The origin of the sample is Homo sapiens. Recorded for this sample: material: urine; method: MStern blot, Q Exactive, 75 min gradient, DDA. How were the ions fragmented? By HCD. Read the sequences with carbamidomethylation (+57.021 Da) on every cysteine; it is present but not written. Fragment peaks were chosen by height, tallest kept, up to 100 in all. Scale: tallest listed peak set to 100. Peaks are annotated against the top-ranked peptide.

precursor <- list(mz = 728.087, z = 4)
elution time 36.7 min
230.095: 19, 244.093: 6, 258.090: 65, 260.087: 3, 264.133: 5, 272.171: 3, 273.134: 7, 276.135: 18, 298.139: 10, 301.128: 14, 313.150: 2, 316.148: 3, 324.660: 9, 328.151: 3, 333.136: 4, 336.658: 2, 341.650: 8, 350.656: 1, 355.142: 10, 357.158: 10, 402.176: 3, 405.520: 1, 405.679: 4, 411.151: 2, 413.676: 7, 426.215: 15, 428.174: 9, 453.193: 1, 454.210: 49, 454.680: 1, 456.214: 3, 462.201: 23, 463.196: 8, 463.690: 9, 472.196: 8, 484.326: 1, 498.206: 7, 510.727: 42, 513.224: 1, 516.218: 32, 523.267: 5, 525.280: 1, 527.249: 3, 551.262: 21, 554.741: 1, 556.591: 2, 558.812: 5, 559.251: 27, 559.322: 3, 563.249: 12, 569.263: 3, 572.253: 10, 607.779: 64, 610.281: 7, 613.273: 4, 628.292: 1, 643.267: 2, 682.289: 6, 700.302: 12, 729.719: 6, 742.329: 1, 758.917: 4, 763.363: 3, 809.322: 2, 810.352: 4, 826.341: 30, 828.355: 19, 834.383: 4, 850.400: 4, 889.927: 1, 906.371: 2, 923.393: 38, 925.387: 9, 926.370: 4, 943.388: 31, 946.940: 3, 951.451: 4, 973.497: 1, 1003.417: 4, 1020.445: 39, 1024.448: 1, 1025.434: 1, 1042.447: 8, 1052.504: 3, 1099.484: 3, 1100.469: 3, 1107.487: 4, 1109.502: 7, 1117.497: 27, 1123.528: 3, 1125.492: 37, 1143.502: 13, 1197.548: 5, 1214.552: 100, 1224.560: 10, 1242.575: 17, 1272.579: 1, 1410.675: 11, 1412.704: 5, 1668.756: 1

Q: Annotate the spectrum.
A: 272.171 y2 +PR, 569.263 y4 +CH, 826.341 y6 +PC, 413.676 y6++, 923.393 y7 +P, 462.201 y7++, 1020.445 y8 +P, 510.727 y8++, 1117.497 y9 +P, 559.251 y9++, 1214.552 y10 +P, 607.779 y10++, 405.520 y10+++, 1410.675 y12 +PV, 834.383 y14++ +PC, 556.591 y14+++, 1197.548 y21++, 301.128 b2 +HY, 402.176 b3 +T, 516.218 b4 +N, 613.273 b5 +P, 700.302 b6 +S, 350.656 b6++, 828.355 b7 +Q, 943.388 b8 +D, 472.196 b8++, 1042.447 b9 +V, 1143.502 b10 +T, 572.253 b10++, 1242.575 b11 +V, 809.322 y6-NH3, 906.371 y7-NH3, 1003.417 y8-NH3, 1100.469 y9-NH3, 498.206 b4-H2O, 682.289 b6-H2O, 341.650 b6-H2O++, 810.352 b7-H2O, 405.679 b7-H2O++, 925.387 b8-H2O, 926.370 b8-NH3, 463.196 b8-H2O++, 463.690 b8-NH3++, 1024.448 b9-H2O, 1025.434 b9-NH3, 513.224 b9-NH3++, 1125.492 b10-H2O, 563.249 b10-H2O++, 1224.560 b11-H2O, 273.134 a2, 230.095 int PC-CO, 244.093 int QD, 258.090 int PC, 298.139 int DVT-H2O, 313.150 int TNP, 316.148 int DVT, 355.142 int PCP, 357.158 int VPC, 428.174 int PSQD, 454.210 int VPCP, 551.262 int PCPVP, 628.292 int PSQDVT

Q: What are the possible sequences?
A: HYTNPSQDVTVPCPVPPPPPCCHPR, probability 99%

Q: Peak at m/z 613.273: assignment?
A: The peak at m/z 613.273 belongs to b5, i.e. the first 5 residues (HYTNP), charge 1+.

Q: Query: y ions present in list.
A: y2, y4, y6, y7, y8, y9, y10, y12, y14 and y21.

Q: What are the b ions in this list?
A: b2, b3, b4, b5, b6, b7, b8, b9, b10 and b11.

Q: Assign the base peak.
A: The signal at m/z 1214.552 corresponds to y10, namely the last 10 residues (PPPPPCCHPR), charge 1+.